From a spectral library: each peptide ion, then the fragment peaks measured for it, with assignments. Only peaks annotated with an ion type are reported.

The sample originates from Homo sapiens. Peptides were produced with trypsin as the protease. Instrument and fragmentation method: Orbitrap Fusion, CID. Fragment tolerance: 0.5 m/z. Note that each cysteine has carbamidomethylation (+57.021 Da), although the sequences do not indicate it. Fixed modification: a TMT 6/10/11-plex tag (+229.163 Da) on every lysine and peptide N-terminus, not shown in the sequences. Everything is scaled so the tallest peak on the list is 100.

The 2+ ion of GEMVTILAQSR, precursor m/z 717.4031
259.18   5 a1
287.16   13 b1
373.27   7 y3-NH3
388.21   24 a2
390.24   6 y3
416.27   61 b2
417.26   8 b2 iso1
444.23   16 y4-NH3 or y8(2+)
461.24   25 y4
519.30   15 a3
547.30   52 b3
548.21   13 b3 iso1
574.30   41 y5
618.36   16 a4
646.35   54 b4
647.25   6 b4 iso1
687.44   33 y6
708.60   100 precursor-H2O(2+)
729.41   32 b5-H2O
730.36   9 b5-H2O iso1
747.44   66 b5
748.38   14 b5 iso1
788.50   59 y7
789.48   22 y7 iso1
842.50   28 b6-H2O
843.52   9 b6-H2O iso1
860.48   81 b6
861.48   25 b6 iso1
887.52   39 y8
888.54   14 y8 iso1
973.60   78 b7
974.62   18 b7 iso1
1018.58   68 y9
1019.60   35 y9 iso1
1044.62   50 b8
1045.59   22 b8 iso1
1147.62   18 y10
1148.70   6 y10 iso1
1172.70   18 b9
1173.68   8 b9 iso1
1259.76   20 b10
1260.71   10 b10 iso1
Confidence: confident, 99%